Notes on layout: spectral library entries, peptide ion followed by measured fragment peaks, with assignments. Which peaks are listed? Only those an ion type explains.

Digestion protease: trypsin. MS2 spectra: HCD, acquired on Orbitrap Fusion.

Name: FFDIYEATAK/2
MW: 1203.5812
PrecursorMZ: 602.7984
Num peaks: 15
120.080 100 imm(F)
129.102 12 y1-H2O
136.075 28 imm(Y)
147.112 14 y1
201.123 19 y2-NH3
263.104 6 internal FD
267.149 60 a2
295.144 15 b2
390.234 8 y4
410.170 25 b3
519.278 7 y5
682.339 22 y6
795.425 14 y7
910.451 33 y8
1057.521 6 y9
Est. probability: 99%

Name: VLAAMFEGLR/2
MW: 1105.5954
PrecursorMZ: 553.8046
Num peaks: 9
120.081 41 imm(F)
185.164 100 a2
213.159 55 b2
284.197 20 b3
474.269 18 y4
621.333 25 y5
752.373 19 y6
823.409 32 y7
894.446 82 y8
Est. probability: 99%

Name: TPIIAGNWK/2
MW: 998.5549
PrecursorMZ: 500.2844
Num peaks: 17
129.102 76 y1-H2O
130.086 27 y1-NH3
147.113 53 y1
157.133 31 internal IA-CO
159.092 18 imm(W)
171.113 78 a2
183.149 64 internal PI-CO
185.128 22 internal IA
199.107 39 b2
211.144 35 internal PI
312.191 36 b3
333.191 17 y2
449.760 33 y8++
504.256 26 y4
575.292 78 y5
688.376 100 y6
801.459 53 y7
Est. probability: 99%

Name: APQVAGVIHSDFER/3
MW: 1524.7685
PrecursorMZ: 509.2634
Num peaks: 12
141.102 63 a2
175.119 52 y1
226.118 77 y3++
228.134 56 internal VAG
395.677 62 y6++
485.584 59 y13+++
565.783 59 y10++
615.317 56 y11++
653.288 100 y5
670.836 43 y12-NH3++
790.347 94 y6
903.431 51 y7
Est. probability: 99%

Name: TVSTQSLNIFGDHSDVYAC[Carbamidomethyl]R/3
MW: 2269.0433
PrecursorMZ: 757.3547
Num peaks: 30
173.128 100 a2
175.118 4 y1
201.123 40 b2
270.144 5 b3-H2O
288.155 7 b3
315.166 6 internal SLN
371.192 5 b4-H2O
406.186 5 y3
499.250 4 b5-H2O
569.250 7 y4
590.246 5 y10++
663.779 11 y11++
668.318 7 y5
777.343 12 y13++
783.345 4 y6
833.884 9 y14++
870.376 9 y7
877.399 25 y15++
932.918 14 y16-NH3++
941.428 7 y16++
941.929 9 y16++ 13C
991.953 7 y17++
1007.434 12 y8
1026.461 5 y18-H2O++
1026.960 10 y18-NH3++
1035.468 37 y18++
1179.481 18 y10
1326.548 25 y11
1439.632 5 y12
1553.673 7 y13
Est. probability: 99%